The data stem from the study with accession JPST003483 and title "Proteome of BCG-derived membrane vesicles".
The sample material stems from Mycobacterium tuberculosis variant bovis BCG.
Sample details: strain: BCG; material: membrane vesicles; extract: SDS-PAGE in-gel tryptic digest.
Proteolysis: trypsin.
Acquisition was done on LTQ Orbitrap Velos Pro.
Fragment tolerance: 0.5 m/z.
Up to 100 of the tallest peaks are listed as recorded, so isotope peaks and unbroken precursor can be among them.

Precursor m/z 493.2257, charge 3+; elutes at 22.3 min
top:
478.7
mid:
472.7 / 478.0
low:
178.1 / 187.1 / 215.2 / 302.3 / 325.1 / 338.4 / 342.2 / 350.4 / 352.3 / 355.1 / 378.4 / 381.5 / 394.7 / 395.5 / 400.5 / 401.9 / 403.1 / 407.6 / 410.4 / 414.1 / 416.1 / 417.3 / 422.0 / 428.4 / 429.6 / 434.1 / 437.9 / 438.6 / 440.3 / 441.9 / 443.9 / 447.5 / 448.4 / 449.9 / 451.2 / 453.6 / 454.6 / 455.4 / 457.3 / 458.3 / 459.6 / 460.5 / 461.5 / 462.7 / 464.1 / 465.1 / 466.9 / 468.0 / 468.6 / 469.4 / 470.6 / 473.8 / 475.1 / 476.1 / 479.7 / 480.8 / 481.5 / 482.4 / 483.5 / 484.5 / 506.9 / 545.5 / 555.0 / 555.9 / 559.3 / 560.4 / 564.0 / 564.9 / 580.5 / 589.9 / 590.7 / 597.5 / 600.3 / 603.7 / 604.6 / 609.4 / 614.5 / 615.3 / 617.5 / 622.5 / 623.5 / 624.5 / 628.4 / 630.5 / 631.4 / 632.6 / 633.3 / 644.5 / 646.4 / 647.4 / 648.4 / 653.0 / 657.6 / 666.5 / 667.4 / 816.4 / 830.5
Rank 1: TLHDQALSAAAQAK with an iron(III) ion in place of three protons (+52.911 Da) (unlocalised)
Probability correct: 0.40
Measured neutral mass: 1476.655 Da
What each peak is: no ion series assigned